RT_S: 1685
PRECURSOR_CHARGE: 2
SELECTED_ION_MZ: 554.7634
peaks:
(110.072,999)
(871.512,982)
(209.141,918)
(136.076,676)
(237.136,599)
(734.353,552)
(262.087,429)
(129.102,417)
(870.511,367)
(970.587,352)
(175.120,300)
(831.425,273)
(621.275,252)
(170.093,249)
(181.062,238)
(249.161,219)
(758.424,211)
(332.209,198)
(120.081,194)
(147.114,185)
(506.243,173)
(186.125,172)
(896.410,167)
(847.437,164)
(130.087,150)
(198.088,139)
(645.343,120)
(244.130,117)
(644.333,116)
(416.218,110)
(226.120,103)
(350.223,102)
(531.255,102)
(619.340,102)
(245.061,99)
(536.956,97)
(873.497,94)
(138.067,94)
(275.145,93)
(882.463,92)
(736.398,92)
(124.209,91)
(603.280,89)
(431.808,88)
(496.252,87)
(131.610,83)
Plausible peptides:
- NM[+15.9949]LLDMNNK (99%)
Molecular formula: C44H77N13O16S2
Bond coverage: 5 of 8
Source protein: Small ribosomal subunit protein uS3m (VAR1, P02381)
Protein positions: 40-48
Observed mass: 1107.512 Da
Order not fixed by the main ion series: N1-M2, M6-N8
Fragment annotation: 129.10: y1-H2O, 130.09: y1-NH3, 147.11: y1, 198.09: b2-CH4SO, 244.13: y2-NH3, 245.06: b2-NH3, 262.09: b2, 506.24: y4, 603.28: b5, 621.28: y5, 734.35: y6, 847.44: y7

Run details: The biological source of the sample is Saccharomyces cerevisiae. Experimental condition: material: mitochondria; genotype: wild type; method: Orbitrap Exploris 480, DDA positive mode. Proteolysis was carried out with trypsin. Spectra were acquired by HCD fragmentation.